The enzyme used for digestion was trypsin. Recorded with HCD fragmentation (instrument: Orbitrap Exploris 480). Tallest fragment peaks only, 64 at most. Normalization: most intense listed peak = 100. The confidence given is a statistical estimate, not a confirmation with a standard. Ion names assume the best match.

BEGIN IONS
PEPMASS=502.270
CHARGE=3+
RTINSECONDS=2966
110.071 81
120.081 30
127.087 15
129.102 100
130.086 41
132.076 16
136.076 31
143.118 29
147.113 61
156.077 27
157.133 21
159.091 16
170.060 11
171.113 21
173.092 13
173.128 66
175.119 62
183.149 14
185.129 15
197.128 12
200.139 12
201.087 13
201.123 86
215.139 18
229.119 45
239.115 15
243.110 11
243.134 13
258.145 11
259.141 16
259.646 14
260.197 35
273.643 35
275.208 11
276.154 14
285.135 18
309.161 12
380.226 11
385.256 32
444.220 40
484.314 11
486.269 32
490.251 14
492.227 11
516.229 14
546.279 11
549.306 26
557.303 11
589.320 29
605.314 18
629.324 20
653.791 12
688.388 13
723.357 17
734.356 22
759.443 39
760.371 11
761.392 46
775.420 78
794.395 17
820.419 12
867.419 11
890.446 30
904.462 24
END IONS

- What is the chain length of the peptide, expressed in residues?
  The peptide is 14 residues long.

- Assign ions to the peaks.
  m/z 147.113: y1 +K
m/z 260.197: y2 +L
m/z 549.306: y5 +TMG
m/z 759.443: y7 +PI
m/z 380.226: y7++
m/z 239.115: b2 +TH
m/z 546.279: b5 +GIH
m/z 273.643: b5++
m/z 309.161: b6++ +A
m/z 129.102: y1-H2O
m/z 130.086: y1-NH3
m/z 110.071: H immonium

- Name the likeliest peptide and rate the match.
  THGIHAEPITMGLK
ID confidence: confident
Competing matches: none

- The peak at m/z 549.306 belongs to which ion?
  The peak at m/z 549.306 is assigned to y5, which represents the last 5 residues (TMGLK), charge 1+.